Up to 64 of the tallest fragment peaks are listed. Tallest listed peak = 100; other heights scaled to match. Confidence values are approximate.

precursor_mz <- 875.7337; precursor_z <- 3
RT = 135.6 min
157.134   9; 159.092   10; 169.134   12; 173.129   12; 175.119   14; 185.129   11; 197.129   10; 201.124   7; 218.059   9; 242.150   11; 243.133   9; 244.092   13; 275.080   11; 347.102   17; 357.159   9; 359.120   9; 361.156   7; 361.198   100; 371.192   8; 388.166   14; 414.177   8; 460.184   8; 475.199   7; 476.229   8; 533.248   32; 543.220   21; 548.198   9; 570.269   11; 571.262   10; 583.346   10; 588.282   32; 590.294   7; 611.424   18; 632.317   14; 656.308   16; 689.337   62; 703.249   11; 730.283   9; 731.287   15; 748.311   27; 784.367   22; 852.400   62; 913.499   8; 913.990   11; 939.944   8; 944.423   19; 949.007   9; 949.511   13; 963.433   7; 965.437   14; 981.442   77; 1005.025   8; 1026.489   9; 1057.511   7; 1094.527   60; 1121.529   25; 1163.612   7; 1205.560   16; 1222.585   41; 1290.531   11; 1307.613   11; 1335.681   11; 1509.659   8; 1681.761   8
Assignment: TVC(cam)NLC(cam)PVGC(cam)EIQIEYGVGDWR (confident, 99%)
Molecular formula: C112H173N31O36S3 | Monoisotopic mass: 2624.1822 Da | Matched intensity: 76% | Cleavages seen: 17 of 21 | Organism: Aquifex aeolicus | Observed mass: 2624.179 Da | Order taken from the database: T1-V2, P7-V8, G9-E11
Fragment annotation: {"y2": 361.198, "y8": 981.442, "y7": 852.400, "y6": 689.337, "y9": 1094.527, "y10": 1222.585, "b5": 588.282, "y4": 533.248, "b6": 748.311, "int. PVGC(cam)E": 543.220, "b8": 944.423, "int. GC(cam)E": 347.102, "int. PVGC(cam)EI": 656.308, "y10-NH3": 1205.560, "b6-NH3": 731.287, "int. C(cam)NL": 388.166, "y1": 175.119, "y5": 632.317, "int. PV-CO": 169.134, "a2": 173.129, "b11": 1290.531, "int. IQ": 242.150, "int. C(cam)N": 275.080, "y11": 1335.681, "b5-H2O": 570.269, "imm(W)": 159.092, "int. PV": 197.129, "b5-NH3": 571.262, "int. C(cam)NLC(cam)": 548.198, "int. GC(cam)": 218.059, "int. EI": 243.133, "int. C(cam)PV": 357.159, "y14": 1681.761, "int. GC(cam)EI": 460.184, "int. EIQ": 371.192, "y3": 476.229, "b4": 475.199, "y8-H2O": 963.433, "b3": 361.156, "b2": 201.124}

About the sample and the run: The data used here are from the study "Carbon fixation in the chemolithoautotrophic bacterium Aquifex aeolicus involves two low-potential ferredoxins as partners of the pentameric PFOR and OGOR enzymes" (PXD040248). Sample from Aquifex aeolicus. Proteins were digested with trypsin. The fragmentation method was HCD, and the measurements were made on Q Exactive.